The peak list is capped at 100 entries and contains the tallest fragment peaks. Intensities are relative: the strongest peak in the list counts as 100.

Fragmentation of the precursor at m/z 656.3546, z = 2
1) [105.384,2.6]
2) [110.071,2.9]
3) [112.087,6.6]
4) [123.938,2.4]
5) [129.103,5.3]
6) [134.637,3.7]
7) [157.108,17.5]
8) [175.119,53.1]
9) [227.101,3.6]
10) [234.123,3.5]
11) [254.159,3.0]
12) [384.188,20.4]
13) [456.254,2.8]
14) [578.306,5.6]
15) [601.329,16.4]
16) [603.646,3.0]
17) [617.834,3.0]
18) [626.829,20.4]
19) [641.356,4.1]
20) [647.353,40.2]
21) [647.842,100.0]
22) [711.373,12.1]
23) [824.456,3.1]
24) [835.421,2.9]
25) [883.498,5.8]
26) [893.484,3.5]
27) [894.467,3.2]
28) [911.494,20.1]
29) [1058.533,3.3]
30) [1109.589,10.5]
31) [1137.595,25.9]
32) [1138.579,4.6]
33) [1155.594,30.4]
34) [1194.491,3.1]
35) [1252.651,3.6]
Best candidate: RPGASLELSPER
Assignment confidence: 0.99
Molecular formula: C55H94N18O19 | Precursor error: +0.3 ppm | Cleavages seen: 6 of 11 | Precursor neutral mass: 1310.695 Da
Annotated peaks:
mz,ion
112.087,immonium R-17
157.108,y1-18
175.119,y1
227.101,int(PE)
254.159,b2
384.188,y3-17
456.254,b9^2
578.306,y11^2
601.329,y5
647.353,p-18^2
647.842,p-17^2
711.373,b7
824.456,b8
883.498,a9
893.484,b9-18
894.467,b9-17
911.494,b9
1058.533,y10
1109.589,a11
1137.595,b11
1138.579,y11-17
1155.594,y11

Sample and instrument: In terms of species, the sample is from Homo sapiens. Sample conditions: run type: fraction series; material: kidney cortex biopsy, pooled; fraction: gel slice 14. Protein cleavage by trypsin. These spectra were measured on Q Exactive HF.